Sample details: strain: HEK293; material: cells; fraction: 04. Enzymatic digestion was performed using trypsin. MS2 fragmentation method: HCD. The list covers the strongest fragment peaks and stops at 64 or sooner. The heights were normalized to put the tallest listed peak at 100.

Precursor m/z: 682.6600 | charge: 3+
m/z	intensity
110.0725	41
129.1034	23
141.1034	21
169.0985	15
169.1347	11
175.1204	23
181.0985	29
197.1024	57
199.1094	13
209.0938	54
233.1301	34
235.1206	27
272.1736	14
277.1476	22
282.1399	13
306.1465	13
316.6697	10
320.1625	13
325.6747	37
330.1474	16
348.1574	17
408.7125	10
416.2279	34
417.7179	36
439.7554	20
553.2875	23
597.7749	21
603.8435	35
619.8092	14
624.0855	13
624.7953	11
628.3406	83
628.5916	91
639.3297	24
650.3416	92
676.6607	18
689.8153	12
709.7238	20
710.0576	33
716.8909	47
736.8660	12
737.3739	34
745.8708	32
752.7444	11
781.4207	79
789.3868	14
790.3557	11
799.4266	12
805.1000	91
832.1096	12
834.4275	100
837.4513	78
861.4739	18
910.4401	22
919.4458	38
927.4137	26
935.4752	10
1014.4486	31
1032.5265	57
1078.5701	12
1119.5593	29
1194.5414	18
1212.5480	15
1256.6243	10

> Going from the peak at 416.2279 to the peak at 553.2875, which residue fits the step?
Difference 137.0596, in line with histidine (H) (residue mass 137.0589).

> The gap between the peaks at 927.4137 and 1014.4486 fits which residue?
The two peaks differ by 87.0349; this matches serine (S), residue mass 87.0320.

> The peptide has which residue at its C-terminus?
Arginine, symbol R.

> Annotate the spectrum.
175.1204 = y1 +R; 272.1736 = y2 +P; 416.2279 = y4 +GS; 553.2875 = y5 +H; 277.1476 = y5^2; 650.3416 = y6 +P; 325.6747 = y6^2; 737.3739 = y7 +S; 834.4275 = y8 +P; 417.7179 = y8^2; 935.4752 = y9 +T; 1032.5265 = y10 +P; 1119.5593 = y11 +S; 1256.6243 = y12 +H; 745.8708 = y14^2 +PH; 789.3868 = y15^2 +S; 919.4458 = y17^2 +PY; 209.0938 = b2 +[Gln->pyro-Glu]-QP; 306.1465 = b3 +P; 790.3557 = b7; 927.4137 = b8 +H; 1014.4486 = b9 +S; 1212.5480 = b11 +PT; 316.6697 = y6-H2O^2; 408.7125 = y8-H2O^2; 619.8092 = y12-H2O^2; 736.8660 = y14-H2O^2; 910.4401 = y17-H2O^2; 1194.5414 = b11-H2O; 597.7749 = b11-H2O^2; 689.8153 = b13-H2O^2; 181.0985 = a2; 676.6607 = parent-H2O^3; 199.1094 = int PT; 235.1206 = int PH; 330.1474 = int PYS-H2O; 348.1574 = int PYS; 110.0725 = immonium H

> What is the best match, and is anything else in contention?
[Gln->pyro-Glu]-QPPYSPHHSPTPSPHGSPR
Estimated probability: 99%
Alternatives: none close

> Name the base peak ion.
m/z 834.4275, ion y8, the last 8 residues (PSPHGSPR), charge 1+.

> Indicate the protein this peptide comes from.
Nuclear factor of activated T-cells, cytoplasmic 1 (NFATC1, O95644), residues 274 to 292.

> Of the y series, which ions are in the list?
y1, y2, y4, y5, y6, y7, y8, y9, y10, y11, y12, y14, y15 and y17.

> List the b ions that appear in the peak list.
b2, b3, b7, b8, b9 and b11.